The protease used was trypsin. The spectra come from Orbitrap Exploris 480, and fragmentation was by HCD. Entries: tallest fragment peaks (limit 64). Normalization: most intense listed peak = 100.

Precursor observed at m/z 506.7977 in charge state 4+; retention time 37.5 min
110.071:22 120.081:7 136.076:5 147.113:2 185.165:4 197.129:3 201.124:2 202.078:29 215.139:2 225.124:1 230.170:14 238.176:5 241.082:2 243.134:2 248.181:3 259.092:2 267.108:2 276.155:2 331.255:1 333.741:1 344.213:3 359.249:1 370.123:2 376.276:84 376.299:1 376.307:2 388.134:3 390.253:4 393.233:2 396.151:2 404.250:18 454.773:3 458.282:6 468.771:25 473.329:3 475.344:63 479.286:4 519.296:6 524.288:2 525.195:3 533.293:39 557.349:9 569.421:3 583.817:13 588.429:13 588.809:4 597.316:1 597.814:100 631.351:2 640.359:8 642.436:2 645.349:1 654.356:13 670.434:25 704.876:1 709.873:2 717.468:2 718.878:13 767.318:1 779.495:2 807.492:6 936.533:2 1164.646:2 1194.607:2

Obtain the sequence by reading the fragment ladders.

Precursor at m/z 506.7977 and 4+, hence neutral mass 2023.162 Da.

The y series is read from the C-terminus and starts from water plus a proton (19.018):
y1 376.276: +357.258 = K(+229.16)
y2 475.344: +99.068 = V
y3 588.429: +113.085 = L/I
y4 717.468: +129.039 = E
Remainder from the last y ion to MH+: 1306.70 = a gap, left open

From a start of one proton (1.007), the b ions read from the N-terminal end:
b2 458.282: +457.275 = tentatively D + L/I, or E + V, or M + P, after taking off the terminal +229.16, order unknown
b3 557.349: +99.067 = V
b4 670.434: +113.085 = L/I
b5 807.492: +137.058 = H
b6 936.533: +129.041 = E

Given the precursor mass, the b ion at 936.533 and the y ion at 717.468 break bonds that are 371.18 apart: a gap, left open

These singly charged ions give only part of the sequence: [457.275 Da]VLHE[371.18 Da]ELVK(tmt). Read L as L or I.

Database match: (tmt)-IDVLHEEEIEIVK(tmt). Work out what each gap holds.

Gap 457.275 -> (tmt)-ID (457.274)
Gap 371.18 -> EEI (371.169)
Total: 2023.161 Da calculated, 2023.162 Da from the precursor.

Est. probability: 99%
Fragment ions: 110.071 = imm. H | 215.139 = EI-CO internal | 225.124 = EI-H2O internal | 230.170 = intact tag | 238.176 = y2++ | 241.082 = EE-H2O internal | 243.134 = EI internal | 259.092 = EE internal | 267.108 = HE internal | 359.249 = y1-NH3+ | 370.123 = EEE-H2O internal | 376.276 = y1+ | 388.134 = EEE internal | 396.151 = HEE internal | 404.250 = b5++ | 458.282 = b2+ | 468.771 = b6++ | 475.344 = y2+ | 524.288 = b7-H2O++ | 525.195 = HEEE internal | 533.293 = b7++ | 557.349 = b3+ | 588.429 = y3+ | 588.809 = b8-H2O++ | 597.814 = b8++ | 642.436 = a4+ | 645.349 = b9-H2O++ | 654.356 = b9++ | 670.434 = b4+ | 709.873 = b10-H2O++ | 717.468 = y4+ | 718.878 = b10++ | 779.495 = a5+ | 807.492 = b5+ | 936.533 = b6+